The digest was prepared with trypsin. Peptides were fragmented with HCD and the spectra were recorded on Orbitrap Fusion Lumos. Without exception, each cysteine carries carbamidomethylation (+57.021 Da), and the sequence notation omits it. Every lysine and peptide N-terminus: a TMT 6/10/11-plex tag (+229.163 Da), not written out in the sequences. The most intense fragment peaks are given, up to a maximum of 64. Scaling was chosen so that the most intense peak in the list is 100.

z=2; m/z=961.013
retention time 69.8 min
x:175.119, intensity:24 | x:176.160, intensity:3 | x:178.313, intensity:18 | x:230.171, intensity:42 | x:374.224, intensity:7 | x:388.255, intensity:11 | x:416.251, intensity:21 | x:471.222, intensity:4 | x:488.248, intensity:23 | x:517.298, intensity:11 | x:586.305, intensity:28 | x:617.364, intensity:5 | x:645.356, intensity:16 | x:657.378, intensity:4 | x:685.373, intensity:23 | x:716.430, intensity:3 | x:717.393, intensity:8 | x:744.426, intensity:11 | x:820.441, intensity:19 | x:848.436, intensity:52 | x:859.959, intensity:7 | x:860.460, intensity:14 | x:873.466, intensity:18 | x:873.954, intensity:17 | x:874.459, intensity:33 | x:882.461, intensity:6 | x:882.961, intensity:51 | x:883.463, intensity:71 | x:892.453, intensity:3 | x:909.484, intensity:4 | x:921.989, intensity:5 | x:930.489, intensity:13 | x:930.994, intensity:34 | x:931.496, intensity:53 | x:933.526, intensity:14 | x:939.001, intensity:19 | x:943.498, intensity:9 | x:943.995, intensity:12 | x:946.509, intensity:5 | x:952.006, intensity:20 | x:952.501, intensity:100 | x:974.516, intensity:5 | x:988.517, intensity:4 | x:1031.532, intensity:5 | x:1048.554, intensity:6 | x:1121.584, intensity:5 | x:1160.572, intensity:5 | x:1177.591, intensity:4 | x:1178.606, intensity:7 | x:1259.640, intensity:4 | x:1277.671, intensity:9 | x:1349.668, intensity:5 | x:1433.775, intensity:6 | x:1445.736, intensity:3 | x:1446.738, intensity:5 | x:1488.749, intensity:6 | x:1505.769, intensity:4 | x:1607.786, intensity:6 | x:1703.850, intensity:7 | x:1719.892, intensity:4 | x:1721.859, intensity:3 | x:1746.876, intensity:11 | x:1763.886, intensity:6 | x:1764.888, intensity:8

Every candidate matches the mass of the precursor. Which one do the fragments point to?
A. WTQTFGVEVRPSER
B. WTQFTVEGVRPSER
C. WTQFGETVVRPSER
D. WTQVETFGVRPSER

WTQVETFGVRPSER, choice D.

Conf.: 99%
What each peak is:
* 175.12 = y1
* 230.17 = intact tag
* 388.26 = a1
* 416.25 = b1
* 471.22 = y4-NH3
* 488.25 = y4
* 517.30 = b2
* 617.36 = a3
* 645.36 = b3
* 716.43 = a4
* 717.39 = b10 2+
* 744.43 = b4
* 873.47 = b5
* 873.95 = b13 2+
* 874.46 = b13 2+ M+1
* 930.49 = y8-NH3
* 952.01 = precursor-H2O 2+
* 952.50 = precursor-NH3 2+
* 974.52 = b6
* 1031.53 = y9-NH3
* 1048.55 = y9
* 1121.58 = b7
* 1177.59 = y10
* 1178.61 = b8
* 1277.67 = b9
* 1433.78 = b10
* 1488.75 = y13-NH3
* 1505.77 = y13